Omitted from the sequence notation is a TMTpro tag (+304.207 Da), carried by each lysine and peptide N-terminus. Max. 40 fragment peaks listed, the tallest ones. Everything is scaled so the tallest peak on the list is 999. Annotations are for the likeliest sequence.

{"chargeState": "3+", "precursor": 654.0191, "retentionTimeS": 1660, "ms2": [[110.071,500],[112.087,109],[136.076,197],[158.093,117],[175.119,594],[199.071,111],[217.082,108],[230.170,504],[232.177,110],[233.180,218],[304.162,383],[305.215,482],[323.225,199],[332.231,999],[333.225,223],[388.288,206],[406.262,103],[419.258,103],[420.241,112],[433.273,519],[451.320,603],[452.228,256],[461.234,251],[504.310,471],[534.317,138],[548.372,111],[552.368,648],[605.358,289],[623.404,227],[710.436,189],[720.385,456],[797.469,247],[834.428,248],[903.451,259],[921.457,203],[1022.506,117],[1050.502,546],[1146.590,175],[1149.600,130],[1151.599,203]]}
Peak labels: y(1) (451.320), y(2) (552.368), y(3) (623.404), y(4) (710.436), y(5) (797.469), b(1) (433.273), b(2) (504.310), b(3) (605.358), b(4) (720.385), b(5) (834.428), b(6) (921.457), b(7) (1050.502), b(6)-H2O (903.451), a(7) (1022.506), int TD-H2O (199.071), int TD (217.082), whole tag (305.215)
Top candidate: QATDNSEISSATK
ID confidence: high
Modifications: only the fixed ones
Formula: C69[13C]14H140N18[15N]4O31
Calculated mass: 1959.0406 Da
Mass error: -2.6 ppm
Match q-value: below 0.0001
Taxon: Homo sapiens
Order not fixed by the main ion series: none

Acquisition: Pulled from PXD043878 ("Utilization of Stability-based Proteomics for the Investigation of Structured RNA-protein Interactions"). Derived from Homo sapiens. Sample details: strain: LNCaP; material: nuclear lysate. The digest was prepared with trypsin. The fragmentation method was HCD, and the measurements were made on Orbitrap Exploris 480.